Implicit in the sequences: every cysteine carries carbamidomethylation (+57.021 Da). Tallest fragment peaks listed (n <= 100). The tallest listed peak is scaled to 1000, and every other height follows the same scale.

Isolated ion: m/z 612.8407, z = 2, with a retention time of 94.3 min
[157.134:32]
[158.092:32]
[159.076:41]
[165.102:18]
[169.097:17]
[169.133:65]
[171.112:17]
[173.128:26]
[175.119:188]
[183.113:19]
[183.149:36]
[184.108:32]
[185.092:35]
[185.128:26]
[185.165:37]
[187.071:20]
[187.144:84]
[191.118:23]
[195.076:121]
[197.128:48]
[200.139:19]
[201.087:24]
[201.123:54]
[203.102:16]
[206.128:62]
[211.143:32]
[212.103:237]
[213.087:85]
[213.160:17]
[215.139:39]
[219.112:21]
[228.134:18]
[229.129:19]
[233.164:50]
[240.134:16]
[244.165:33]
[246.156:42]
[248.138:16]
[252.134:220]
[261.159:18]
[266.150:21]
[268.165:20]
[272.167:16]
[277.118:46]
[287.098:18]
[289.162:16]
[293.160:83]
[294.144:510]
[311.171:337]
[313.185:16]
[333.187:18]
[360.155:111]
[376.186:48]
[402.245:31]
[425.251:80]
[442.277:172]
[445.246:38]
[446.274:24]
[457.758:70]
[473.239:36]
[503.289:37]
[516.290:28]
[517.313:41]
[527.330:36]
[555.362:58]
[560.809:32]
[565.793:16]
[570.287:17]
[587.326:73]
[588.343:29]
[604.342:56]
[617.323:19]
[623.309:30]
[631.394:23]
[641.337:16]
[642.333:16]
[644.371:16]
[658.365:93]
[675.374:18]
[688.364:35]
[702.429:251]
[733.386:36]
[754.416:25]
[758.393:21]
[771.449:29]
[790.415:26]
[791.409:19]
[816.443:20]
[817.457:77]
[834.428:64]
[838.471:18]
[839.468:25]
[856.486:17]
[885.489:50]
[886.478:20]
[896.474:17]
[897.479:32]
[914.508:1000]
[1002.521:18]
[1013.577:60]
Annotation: 175.119 is y1, 246.156 is y2, 442.277 is y4, 555.362 is y5, 702.429 is y6, 817.457 is y7, 914.508 is y8, 457.758 is y8^2, 1013.577 is y9, 212.103 is b2, 311.171 is b3, 158.092 is y1-NH3, 229.129 is y2-NH3, 425.251 is y4-NH3, 897.479 is y8-NH3, 195.076 is b2-NH3, 293.160 is b3-H2O, 294.144 is b3-NH3, 184.108 is a2, 169.133 is internal-PV-CO, 171.112 is internal-VA, 183.149 is internal-IP-CO, 185.092 is internal-PD-CO, 197.128 is internal-PV, 211.143 is internal-IP, 213.087 is internal-PD, 268.165 is internal-PVA, 360.155 is internal-PDF, 473.239 is internal-PDFI
Candidate peptides:
- NPVPDFIPVAR, almost certain, 99%
Monoisotopic mass: 1223.6663 Da | Bonds covered: 8 of 10 | Protein: Oxidoreductase, molybdopterin-binding protein (SPO2389, Q5LQU6) | Taxon: Ruegeria pomeroyi
Likely interfering peptide: IFDLQGNDVTETTLNR, charge 3, m/z 612.64; its peaks: 261.159 is b2, 289.162 is y2, 376.186 is b3, 402.245 is y3, 503.289 is y4, 604.342 is y5, 733.386 is y6, 834.428 is y7

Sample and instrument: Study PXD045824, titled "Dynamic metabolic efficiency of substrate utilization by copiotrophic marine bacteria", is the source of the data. The study's record names Alteromonas macleodii and Ruegeria pomeroyi DSS-3. Sample conditions: strain: DSS-3; material: cells; medium: acetate. Cleaved with trypsin. The instrument used was Orbitrap Fusion.